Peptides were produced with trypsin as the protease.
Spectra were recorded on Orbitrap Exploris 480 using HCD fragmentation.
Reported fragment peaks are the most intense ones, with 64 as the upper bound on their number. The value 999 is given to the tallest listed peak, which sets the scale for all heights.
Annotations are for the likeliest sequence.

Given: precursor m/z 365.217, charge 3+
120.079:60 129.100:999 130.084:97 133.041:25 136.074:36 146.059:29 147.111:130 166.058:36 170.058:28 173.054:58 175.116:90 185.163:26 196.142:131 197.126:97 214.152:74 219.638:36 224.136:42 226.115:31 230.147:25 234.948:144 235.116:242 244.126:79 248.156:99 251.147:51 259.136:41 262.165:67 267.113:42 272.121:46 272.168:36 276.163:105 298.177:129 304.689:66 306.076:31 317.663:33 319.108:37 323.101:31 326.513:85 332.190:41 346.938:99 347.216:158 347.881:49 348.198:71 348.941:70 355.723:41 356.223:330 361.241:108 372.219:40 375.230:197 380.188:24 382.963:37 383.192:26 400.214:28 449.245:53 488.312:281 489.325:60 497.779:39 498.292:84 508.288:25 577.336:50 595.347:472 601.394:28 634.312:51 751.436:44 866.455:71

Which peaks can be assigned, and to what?
129.100 → y1-H2O
130.084 → y1-NH3
147.111 → y1
230.147 → y2-H2O
248.156 → y2
272.121 → int(DGV)
298.177 → y5++
332.190 → y9+++
348.198 → int(PHL)
361.241 → y3
372.219 → a4
383.192 → b4-NH3
400.214 → b4
449.245 → int(PHLT)
497.779 → y9++
498.292 → y4
577.336 → y5-H2O
595.347 → y5
751.436 → y7
866.455 → y8

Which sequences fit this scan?
VKDGVPHLTK (confident)